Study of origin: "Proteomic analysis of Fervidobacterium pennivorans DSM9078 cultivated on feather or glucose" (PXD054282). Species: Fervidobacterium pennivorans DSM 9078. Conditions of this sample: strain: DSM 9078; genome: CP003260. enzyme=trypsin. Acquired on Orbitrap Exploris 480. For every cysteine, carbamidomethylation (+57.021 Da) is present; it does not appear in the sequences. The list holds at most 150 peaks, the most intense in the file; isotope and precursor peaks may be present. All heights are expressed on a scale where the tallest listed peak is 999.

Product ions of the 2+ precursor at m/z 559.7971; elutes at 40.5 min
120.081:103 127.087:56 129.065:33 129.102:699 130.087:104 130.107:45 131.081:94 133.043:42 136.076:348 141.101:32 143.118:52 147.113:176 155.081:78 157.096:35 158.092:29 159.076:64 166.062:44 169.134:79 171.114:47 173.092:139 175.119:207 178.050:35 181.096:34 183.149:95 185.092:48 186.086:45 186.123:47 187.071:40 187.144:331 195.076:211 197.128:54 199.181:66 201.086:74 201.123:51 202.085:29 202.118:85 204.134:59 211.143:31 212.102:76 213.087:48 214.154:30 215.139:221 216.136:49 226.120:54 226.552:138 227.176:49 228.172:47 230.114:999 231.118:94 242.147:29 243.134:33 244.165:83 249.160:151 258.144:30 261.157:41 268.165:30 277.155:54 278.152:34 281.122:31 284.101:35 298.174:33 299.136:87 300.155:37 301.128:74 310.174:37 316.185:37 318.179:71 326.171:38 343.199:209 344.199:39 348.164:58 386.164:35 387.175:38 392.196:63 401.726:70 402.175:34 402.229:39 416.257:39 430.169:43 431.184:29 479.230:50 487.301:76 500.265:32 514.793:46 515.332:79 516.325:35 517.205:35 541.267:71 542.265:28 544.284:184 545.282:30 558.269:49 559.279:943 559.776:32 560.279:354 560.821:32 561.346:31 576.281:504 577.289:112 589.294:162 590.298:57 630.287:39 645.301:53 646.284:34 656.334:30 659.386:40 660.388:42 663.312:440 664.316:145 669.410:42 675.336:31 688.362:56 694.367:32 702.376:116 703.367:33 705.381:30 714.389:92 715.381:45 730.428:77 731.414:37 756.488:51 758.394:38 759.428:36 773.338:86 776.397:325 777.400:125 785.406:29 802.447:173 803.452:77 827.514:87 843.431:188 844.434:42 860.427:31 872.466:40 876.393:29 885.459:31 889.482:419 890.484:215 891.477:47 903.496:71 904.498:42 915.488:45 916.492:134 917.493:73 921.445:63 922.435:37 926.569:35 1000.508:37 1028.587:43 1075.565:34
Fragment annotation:
- y1-18, 129.102
- y1-17, 130.087
- y1-18 iso1, 130.107
- y1, 147.113
- a2, 202.118
- b2-18, 212.102
- b2-17, 213.087
- b2, 230.114
- b2 iso1, 231.118
- y2, 278.152
- internal LSP, 298.174
- internal PSN, 299.136
- b3-17, 326.171
- b3, 343.199
- b3 iso1, 344.199
- internal SPSN, 386.164
- y3, 392.196
- y4, 479.230
- y9-18(2+), 500.265
- y5, 576.281
- y5 iso1, 577.289
- y6-18, 645.301
- y6-17, 646.284
- y6, 663.312
- y6 iso1, 664.316
- y7, 776.397
- y7 iso1, 777.400
- y8, 889.482
- y8 iso1, 890.484
- y9-17, 1000.508
Peptide: TQLLSPSNMK (99%)
Monoisotopic mass: 1117.5801 Da | Error: -0.4 ppm | Cleavages seen: 8 of 9 | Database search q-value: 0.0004 | From protein: Arabinose efflux permease family protein (Ferpe_0849, H9UBS2) | Protein's organism: Fervidobacterium pennivorans